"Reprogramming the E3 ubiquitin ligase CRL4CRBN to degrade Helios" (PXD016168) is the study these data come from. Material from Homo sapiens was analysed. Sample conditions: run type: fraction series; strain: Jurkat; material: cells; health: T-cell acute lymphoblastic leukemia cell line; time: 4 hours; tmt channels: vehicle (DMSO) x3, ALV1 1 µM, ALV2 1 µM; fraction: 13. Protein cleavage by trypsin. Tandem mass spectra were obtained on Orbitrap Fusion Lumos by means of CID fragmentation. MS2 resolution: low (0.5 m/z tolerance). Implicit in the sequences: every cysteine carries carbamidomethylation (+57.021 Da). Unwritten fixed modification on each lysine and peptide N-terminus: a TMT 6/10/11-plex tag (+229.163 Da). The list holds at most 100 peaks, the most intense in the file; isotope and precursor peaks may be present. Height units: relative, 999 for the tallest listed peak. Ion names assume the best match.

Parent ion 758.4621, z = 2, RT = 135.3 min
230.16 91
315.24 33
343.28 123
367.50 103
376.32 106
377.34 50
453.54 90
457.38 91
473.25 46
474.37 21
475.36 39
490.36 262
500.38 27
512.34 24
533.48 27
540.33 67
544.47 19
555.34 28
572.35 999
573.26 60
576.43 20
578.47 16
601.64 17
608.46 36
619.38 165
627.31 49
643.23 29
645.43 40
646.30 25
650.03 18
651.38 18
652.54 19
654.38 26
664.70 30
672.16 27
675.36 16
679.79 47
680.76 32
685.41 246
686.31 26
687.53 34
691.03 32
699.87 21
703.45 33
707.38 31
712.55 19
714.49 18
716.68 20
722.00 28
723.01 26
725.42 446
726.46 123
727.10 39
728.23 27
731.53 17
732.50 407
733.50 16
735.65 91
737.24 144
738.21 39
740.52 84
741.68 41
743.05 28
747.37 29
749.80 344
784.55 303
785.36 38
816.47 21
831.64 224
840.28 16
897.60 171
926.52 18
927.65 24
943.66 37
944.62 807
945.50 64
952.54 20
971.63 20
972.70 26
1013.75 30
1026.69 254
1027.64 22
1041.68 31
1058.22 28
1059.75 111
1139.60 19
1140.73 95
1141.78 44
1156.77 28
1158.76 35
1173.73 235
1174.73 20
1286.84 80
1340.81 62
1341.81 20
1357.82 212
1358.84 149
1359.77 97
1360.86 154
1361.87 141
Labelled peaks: 376.32 = y1, 490.36 = y2, 619.38 = y3, 732.50 = y4, 831.64 = y5, 944.62 = y6, 1059.75 = y7, 1173.73 = y8, 343.28 = b1, 457.38 = b2, 572.35 = b3, 685.41 = b4, 784.55 = b5, 897.60 = b6, 1026.69 = b7, 1140.73 = b8, 714.49 = y4-H2O, 927.65 = y6-NH3, 1041.68 = y7-H2O, 1156.77 = y8-NH3, 555.34 = b3-NH3, 315.24 = a1, 749.80 = precursor-H2O++, 573.26 = b3 isotope, 686.31 = b4 isotope, 733.50 = y4 isotope, 785.36 = b5 isotope, 945.50 = y6 isotope, 1027.64 = b7 isotope, 1141.78 = b8 isotope, 1174.73 = y8 isotope
Top hit: LNDLVLENK
Estimated confidence: almost certain, 99%
Modifications: only the fixed ones
Formula: C62[13C]8H120N14[15N]2O20
Theoretical neutral mass: 1514.9074 Da
Source protein: Nuclear factor interleukin-3-regulated protein (NFIL3, Q16649)
Measured neutral mass: 1514.910 Da